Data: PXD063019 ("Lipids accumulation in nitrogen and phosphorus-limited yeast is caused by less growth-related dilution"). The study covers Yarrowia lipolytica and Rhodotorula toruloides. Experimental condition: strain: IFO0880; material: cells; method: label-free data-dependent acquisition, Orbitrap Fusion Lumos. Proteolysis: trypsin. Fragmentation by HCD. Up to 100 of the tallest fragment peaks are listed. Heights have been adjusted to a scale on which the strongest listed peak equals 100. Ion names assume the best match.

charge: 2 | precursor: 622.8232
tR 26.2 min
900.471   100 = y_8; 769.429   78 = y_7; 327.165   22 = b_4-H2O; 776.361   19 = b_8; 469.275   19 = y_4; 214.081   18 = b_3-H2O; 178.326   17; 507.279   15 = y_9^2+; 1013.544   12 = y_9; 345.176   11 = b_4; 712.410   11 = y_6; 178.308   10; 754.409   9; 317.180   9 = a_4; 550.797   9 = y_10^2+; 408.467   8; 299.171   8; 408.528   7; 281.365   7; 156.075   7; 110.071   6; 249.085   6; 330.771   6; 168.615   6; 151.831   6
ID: GSSIMGSRPPKQ - 99%
Formula: C51H89N17O17S
Backbone bonds with an ion: 6 of 11
Peptide ends: one end was not made by the enzyme